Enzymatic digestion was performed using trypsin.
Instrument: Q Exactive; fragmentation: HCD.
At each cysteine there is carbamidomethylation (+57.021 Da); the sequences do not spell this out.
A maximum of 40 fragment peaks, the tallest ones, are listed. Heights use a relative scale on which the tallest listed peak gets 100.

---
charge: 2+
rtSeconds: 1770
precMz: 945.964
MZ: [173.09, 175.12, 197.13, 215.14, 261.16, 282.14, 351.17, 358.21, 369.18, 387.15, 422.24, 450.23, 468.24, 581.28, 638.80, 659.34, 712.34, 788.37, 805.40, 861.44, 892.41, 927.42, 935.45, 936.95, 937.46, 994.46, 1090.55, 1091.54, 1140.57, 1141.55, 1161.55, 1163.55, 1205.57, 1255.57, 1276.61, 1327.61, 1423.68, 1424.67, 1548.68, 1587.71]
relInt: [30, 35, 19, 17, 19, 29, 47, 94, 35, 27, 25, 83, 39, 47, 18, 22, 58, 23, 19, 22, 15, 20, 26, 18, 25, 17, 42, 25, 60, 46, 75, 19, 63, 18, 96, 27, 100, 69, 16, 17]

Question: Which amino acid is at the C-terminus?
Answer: R = arginine.

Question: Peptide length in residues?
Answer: It has 17 residues.

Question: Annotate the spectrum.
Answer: {"175.12": "y1 +R", "861.44": "y7", "1090.55": "y9 +TQ", "1205.57": "y10 +D", "1276.61": "y11 +A", "638.80": "y11²⁺", "1423.68": "y12 +F", "712.34": "y12²⁺", "805.40": "y14²⁺ +SV", "282.14": "b3 +(pyro)-QAV", "369.18": "b4 +S", "468.24": "b5 +V", "351.17": "b4-H2O", "450.23": "b5-H2O", "936.95": "precursor-H2O²⁺", "937.46": "precursor-NH3²⁺"}

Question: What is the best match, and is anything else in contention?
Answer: (pyro)-QAVSVFADTQSNEIKDR (0.99)

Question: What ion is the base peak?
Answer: At m/z 1423.68: y12, corresponding to the last 12 residues (FADTQSNEIKDR), charge 1+.

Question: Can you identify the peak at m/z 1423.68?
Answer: Identity of m/z 1423.68: y12 - the last 12 residues (FADTQSNEIKDR), charge 1+.

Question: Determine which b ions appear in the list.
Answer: b3, b4 and b5.